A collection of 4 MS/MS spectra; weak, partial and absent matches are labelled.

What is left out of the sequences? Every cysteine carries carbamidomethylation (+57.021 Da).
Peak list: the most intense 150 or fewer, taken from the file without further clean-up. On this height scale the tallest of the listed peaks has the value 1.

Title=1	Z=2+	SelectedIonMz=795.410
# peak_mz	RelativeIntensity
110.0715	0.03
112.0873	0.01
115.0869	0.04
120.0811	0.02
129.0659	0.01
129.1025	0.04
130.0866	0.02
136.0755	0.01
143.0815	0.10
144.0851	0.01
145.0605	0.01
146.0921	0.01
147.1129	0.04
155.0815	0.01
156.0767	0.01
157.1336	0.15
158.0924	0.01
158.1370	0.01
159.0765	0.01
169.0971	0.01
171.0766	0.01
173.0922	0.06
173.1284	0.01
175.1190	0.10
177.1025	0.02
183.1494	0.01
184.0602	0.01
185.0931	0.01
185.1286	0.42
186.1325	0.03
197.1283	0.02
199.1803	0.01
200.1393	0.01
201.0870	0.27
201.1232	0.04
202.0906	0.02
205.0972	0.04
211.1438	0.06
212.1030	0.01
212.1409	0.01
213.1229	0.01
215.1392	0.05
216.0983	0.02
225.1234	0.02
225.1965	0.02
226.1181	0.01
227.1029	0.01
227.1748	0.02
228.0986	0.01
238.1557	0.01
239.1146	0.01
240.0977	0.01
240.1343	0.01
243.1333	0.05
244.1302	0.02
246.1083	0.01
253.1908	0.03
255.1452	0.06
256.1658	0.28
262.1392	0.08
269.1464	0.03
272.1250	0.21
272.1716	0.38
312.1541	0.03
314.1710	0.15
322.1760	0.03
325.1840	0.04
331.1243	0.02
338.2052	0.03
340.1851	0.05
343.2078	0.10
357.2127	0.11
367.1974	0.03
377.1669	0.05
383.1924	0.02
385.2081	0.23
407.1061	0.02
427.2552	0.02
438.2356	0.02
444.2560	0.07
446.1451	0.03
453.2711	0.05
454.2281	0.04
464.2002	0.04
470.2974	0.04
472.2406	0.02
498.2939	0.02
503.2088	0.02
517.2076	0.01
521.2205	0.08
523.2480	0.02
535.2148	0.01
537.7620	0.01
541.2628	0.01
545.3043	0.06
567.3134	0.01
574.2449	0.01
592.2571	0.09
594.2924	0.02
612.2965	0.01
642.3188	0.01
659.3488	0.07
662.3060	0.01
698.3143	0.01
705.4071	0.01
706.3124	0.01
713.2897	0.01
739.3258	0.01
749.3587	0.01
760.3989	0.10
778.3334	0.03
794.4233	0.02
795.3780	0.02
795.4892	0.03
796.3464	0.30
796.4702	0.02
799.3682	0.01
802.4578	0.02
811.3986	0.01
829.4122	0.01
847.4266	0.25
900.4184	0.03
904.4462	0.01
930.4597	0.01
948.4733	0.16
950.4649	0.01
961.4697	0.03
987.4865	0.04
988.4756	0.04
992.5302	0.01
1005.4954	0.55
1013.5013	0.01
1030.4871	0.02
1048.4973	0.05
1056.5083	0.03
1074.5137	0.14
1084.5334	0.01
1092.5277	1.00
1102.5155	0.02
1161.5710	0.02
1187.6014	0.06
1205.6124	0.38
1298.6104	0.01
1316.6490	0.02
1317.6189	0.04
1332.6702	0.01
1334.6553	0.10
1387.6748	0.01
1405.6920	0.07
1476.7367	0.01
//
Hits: {"LAAELSGTSTNTTAPR": "99%"}
Calculated mass: 1588.8057 Da
Fragment annotation: 112.0873 (imm. R-NH3); 115.0869 (int(AA-CO)); 143.0815 (int(AA)); 144.0851 (int(AA) isotope); 145.0605 (int(SG)); 155.0815 (int(TA-H2O)); 157.1336 (a2); 158.0924 (y1-NH3); 158.1370 (a2 isotope); 159.0765 (int(GT)); 169.0971 (int(AP)); 173.0922 (int(TA)); 173.1284 (int(LS-CO)); 175.1190 (y1); 185.1286 (b2); 186.1325 (b2 isotope); 201.0870 (int(AE)); 201.1232 (int(LS)); 202.0906 (int(AE) isotope); 215.1392 (int(EL-CO)); 216.0983 (int(TN)); 225.1234 (int(EL-H2O)); 228.0986 (int(SGT-H2O)); 238.1557 (b3-H2O); 243.1333 (int(EL)); 246.1083 (int(SGT)); 255.1452 (y2-NH3); 256.1658 (b3); 272.1250 (int(AAE)); 272.1716 (y2); 314.1710 (int(AEL)); 343.2078 (y3); 357.2127 (a4); 367.1974 (b4-H2O); 385.2081 (b4); 444.2560 (y4); 470.2974 (a5); 498.2939 (b5); 537.7620 (y11-H2O++); 545.3043 (y5); 567.3134 (b6-H2O); 642.3188 (y6-NH3); 659.3488 (y6); 760.3989 (y7); 829.4122 (y8-H2O); 847.4266 (y8); 930.4597 (y9-H2O); 948.4733 (y9); 987.4865 (y10-H2O); 988.4756 (y10-NH3); 1005.4954 (y10); 1074.5137 (y11-H2O); 1092.5277 (y11); 1187.6014 (y12-H2O); 1205.6124 (y12); 1316.6490 (y13-H2O); 1317.6189 (y13-NH3); 1334.6553 (y13); 1387.6748 (y14-H2O); 1405.6920 (y14); 1476.7367 (y15)

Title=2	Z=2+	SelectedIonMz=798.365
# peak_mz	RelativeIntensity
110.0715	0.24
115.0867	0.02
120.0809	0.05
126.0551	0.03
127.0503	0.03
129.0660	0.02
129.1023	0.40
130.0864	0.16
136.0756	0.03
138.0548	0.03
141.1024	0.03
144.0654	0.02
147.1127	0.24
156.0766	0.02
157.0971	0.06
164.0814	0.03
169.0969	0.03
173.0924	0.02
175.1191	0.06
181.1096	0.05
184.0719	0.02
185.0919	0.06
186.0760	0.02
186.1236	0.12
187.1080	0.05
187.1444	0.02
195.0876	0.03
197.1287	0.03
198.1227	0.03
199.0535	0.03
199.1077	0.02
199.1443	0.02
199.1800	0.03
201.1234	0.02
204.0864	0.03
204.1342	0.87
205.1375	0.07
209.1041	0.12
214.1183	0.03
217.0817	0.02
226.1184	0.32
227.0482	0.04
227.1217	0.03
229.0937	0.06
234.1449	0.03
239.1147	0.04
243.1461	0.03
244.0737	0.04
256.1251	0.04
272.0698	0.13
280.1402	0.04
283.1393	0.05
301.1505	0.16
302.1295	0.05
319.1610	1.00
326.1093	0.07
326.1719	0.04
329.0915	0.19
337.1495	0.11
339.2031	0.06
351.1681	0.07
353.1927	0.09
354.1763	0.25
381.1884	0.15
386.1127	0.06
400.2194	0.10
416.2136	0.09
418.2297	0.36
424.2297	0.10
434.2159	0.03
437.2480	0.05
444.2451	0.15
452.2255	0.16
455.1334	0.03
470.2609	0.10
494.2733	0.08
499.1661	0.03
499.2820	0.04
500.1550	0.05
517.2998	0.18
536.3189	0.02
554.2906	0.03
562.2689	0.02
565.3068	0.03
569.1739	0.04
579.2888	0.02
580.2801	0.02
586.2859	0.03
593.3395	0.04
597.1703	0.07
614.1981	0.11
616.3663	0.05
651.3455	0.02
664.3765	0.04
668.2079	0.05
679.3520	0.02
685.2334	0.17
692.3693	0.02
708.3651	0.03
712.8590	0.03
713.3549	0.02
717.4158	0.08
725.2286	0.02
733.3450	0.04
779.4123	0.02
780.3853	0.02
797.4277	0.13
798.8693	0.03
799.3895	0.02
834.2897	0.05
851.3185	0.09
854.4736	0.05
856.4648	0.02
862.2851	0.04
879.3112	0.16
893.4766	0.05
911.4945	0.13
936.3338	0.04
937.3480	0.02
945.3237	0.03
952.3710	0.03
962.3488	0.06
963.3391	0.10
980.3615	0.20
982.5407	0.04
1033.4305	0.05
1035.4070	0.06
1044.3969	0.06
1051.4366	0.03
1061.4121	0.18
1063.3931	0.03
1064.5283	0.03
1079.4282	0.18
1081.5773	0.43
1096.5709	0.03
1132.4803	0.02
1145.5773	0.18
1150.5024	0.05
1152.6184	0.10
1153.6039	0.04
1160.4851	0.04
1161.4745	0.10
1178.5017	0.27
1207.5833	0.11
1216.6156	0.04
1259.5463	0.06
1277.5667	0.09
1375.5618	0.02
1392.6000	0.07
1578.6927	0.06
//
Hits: {"CQ[Ammonia-loss]GGNNAGHTVVVDGK": "70%"}
Fragment annotation: 110.0715 (imm. H); 129.0660 (int(AG)); 129.1023 (y1-H2O); 130.0864 (y1-NH3); 147.1127 (y1); 186.1236 (y2-H2O); 187.1080 (y2-NH3); 195.0876 (int(GH)); 199.1443 (int(VV)); 201.1234 (int(TV)); 204.1342 (y2); 205.1375 (y2 isotope); 229.0937 (int(NN)); 239.1147 (int(HT)); 244.0737 (a2); 272.0698 (b2); 301.1505 (y3-H2O); 319.1610 (y3); 329.0915 (b3); 386.1127 (b4); 400.2194 (y4-H2O); 418.2297 (y4); 437.2480 (int(HTVV)); 499.2820 (y5-H2O); 500.1550 (b5); 517.2998 (y5); 597.1703 (b6-NH3); 614.1981 (b6); 616.3663 (y6); 668.2079 (b7-NH3); 685.2334 (b7); 717.4158 (y7); 725.2286 (b8-NH3); 851.3185 (a9); 854.4736 (y8); 862.2851 (b9-NH3); 879.3112 (b9); 893.4766 (y9-H2O); 911.4945 (y9); 952.3710 (a10); 962.3488 (b10-H2O); 963.3391 (b10-NH3); 980.3615 (b10); 1051.4366 (a11); 1061.4121 (b11-H2O); 1079.4282 (b11); 1096.5709 (y11); 1150.5024 (a12); 1160.4851 (b12-H2O); 1161.4745 (b12-NH3); 1178.5017 (b12); 1277.5667 (b13); 1375.5618 (b14-NH3); 1392.6000 (b14)

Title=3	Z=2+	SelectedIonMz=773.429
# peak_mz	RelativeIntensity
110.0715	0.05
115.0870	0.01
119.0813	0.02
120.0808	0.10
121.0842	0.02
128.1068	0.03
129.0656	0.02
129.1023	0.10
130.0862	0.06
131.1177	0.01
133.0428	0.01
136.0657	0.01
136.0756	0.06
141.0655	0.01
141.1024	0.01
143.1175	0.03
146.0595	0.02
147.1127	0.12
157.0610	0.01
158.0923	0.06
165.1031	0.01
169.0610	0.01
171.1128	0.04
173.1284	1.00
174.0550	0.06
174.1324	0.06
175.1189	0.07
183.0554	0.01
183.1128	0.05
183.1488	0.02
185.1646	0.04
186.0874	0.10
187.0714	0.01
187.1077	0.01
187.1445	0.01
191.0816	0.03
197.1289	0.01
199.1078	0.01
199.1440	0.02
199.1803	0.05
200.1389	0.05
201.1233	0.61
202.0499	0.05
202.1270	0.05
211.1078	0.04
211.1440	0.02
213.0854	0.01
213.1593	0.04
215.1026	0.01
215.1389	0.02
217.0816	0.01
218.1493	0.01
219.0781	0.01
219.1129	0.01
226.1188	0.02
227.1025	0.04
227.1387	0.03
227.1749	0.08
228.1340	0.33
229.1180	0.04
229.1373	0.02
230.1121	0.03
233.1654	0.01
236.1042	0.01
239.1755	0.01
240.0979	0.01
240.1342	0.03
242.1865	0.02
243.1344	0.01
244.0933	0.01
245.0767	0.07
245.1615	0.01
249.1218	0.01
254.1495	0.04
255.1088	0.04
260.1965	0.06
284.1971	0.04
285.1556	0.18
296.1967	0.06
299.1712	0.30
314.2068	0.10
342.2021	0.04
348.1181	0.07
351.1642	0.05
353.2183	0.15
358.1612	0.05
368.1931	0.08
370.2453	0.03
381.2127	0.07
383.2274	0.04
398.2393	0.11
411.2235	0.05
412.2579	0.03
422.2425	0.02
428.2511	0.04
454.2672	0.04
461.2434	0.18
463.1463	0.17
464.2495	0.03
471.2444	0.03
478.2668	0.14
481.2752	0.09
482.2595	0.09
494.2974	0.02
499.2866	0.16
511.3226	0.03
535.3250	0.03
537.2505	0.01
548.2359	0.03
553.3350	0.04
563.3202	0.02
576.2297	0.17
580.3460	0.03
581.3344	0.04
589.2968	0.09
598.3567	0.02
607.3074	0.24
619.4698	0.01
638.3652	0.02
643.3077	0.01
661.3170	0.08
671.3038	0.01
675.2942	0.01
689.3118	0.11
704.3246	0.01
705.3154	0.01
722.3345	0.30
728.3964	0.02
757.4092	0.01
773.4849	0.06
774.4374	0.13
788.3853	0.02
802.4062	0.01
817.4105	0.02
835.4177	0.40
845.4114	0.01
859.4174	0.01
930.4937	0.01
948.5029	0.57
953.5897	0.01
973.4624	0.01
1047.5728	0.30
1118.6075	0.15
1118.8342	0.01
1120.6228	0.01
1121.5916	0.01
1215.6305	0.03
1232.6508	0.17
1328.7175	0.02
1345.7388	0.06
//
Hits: {"SILNAVILDEW[Dioxidation]LK": "90%"}
Calculated mass: 1544.8450 Da
Fragment annotation: 129.1023 (y1-H2O); 130.0862 (y1-NH3); 143.1175 (int(AV-CO)); 147.1127 (y1); 158.0923 (int(NA-CO)); 171.1128 (int(AV)); 173.1284 (a2); 174.1324 (a2 isotope); 183.1128 (b2-H2O); 185.1646 (int(VI-CO)); 186.0874 (int(NA)); 199.1803 (int(IL-CO)); 200.1389 (int(LN-CO)); 201.1233 (b2); 202.1270 (b2 isotope); 213.1593 (int(VI)); 217.0816 (int(DE-CO)); 227.1749 (int(IL)); 228.1340 (int(LN)); 229.1180 (int(LD)); 229.1373 (int(LN) isotope); 242.1865 (y2-H2O); 245.0767 (int(DE)); 260.1965 (y2); 284.1971 (int(AVI)); 285.1556 (int(NAV)); 296.1967 (b3-H2O); 299.1712 (int(LNA)); 314.2068 (b3); 342.2021 (int(ILD)); 348.1181 (int(EW[Dioxidation])); 358.1612 (int(LDE)); 398.2393 (int(LNAV)); 411.2235 (b4-NH3); 412.2579 (int(ILNA)); 428.2511 (b4); 461.2434 (y3-NH3); 463.1463 (int(DEW[Dioxidation])); 471.2444 (int(ILDE)); 478.2668 (y3); 481.2752 (b5-H2O); 482.2595 (b5-NH3); 499.2866 (b5); 576.2297 (int(LDEW[Dioxidation])); 580.3460 (b6-H2O); 581.3344 (b6-NH3); 589.2968 (y4-H2O); 598.3567 (b6); 607.3074 (y4); 704.3246 (y5-H2O); 705.3154 (y5-NH3); 722.3345 (y5); 817.4105 (y6-H2O); 835.4177 (y6); 930.4937 (y7-H2O); 948.5029 (y7); 1047.5728 (y8); 1118.6075 (y9); 1215.6305 (y10-NH3); 1232.6508 (y10); 1328.7175 (y11-NH3); 1345.7388 (y11)

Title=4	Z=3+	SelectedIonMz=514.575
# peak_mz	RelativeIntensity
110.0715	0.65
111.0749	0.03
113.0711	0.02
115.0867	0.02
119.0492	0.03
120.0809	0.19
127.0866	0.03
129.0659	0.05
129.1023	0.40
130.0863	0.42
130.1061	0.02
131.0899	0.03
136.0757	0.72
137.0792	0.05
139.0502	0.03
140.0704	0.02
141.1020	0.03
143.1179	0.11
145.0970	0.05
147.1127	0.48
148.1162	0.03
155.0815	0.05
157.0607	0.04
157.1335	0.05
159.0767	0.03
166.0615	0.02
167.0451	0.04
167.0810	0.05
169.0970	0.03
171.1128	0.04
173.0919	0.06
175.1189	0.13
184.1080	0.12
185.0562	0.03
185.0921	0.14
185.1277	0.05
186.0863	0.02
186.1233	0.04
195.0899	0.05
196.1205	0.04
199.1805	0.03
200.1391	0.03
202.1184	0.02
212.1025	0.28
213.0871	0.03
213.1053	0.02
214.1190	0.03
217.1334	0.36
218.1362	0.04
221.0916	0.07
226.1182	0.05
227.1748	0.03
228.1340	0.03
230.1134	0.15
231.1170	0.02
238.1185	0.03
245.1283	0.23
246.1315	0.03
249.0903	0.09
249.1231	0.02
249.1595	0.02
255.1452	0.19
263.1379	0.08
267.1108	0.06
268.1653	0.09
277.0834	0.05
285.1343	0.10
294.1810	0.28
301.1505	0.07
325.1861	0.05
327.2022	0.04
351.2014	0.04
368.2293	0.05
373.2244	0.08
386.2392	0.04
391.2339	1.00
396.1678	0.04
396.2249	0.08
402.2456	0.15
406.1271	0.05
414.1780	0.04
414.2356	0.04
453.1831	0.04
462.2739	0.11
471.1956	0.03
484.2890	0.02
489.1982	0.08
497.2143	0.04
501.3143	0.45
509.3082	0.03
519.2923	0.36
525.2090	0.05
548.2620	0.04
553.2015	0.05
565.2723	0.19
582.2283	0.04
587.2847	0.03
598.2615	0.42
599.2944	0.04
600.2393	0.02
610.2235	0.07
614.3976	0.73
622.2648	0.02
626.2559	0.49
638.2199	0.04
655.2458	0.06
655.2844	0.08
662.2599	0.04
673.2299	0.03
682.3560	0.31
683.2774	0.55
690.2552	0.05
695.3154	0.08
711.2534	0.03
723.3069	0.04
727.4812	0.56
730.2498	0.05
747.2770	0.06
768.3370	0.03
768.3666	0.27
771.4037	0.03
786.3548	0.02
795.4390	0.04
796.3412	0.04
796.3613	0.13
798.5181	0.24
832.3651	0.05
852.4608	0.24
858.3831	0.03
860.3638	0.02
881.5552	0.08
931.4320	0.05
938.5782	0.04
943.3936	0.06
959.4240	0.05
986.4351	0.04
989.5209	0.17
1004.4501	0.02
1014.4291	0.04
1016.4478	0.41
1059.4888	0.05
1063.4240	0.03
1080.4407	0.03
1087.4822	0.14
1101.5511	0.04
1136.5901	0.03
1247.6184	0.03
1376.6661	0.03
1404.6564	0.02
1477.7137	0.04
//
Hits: {"M[Oxidation]EEFHGLYGAPFK": "99%"}
Calculated mass: 1540.7021 Da
Fragment annotation: 110.0715 (imm. H); 111.0749 (imm. H isotope); 120.0809 (imm. F); 129.1023 (y1-H2O); 130.0863 (y1-NH3); 130.1061 (y1-H2O isotope); 131.0899 (y1-NH3 isotope); 136.0757 (imm. Y); 137.0792 (imm. Y isotope); 147.1127 (y1); 148.1162 (y1 isotope); 196.1205 (y3++); 213.0871 (b2-CH4SO); 226.1182 (int(GAP)); 249.0903 (a2); 277.0834 (b2); 294.1810 (y2); 373.2244 (y3-H2O); 391.2339 (y3); 396.1678 (int(EFH-H2O)); 406.1271 (b3); 414.1780 (int(EFH)); 462.2739 (y4); 471.1956 (int(EFHG)); 489.1982 (b4-CH4SO); 519.2923 (y5); 553.2015 (b4); 626.2559 (b5-CH4SO); 662.2599 (a5); 682.3560 (y6); 683.2774 (b6-CH4SO); 690.2552 (b5); 747.2770 (b6); 795.4390 (y7); 796.3613 (b7-CH4SO); 832.3651 (a7); 852.4608 (y8); 860.3638 (b7); 959.4240 (b8-CH4SO); 989.5209 (y9); 1016.4478 (b9-CH4SO); 1080.4407 (b9); 1087.4822 (b10-CH4SO); 1136.5901 (y10); 1247.6184 (y11-H2O); 1376.6661 (y12-H2O)

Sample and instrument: Organisms in this study: Spodoptera frugiperda and Trichoplusia ni. Peptides were produced with trypsin as the protease. These are deconvoluted peaks, so an ion of higher charge, the precursor included, can appear at its 1+ m/z.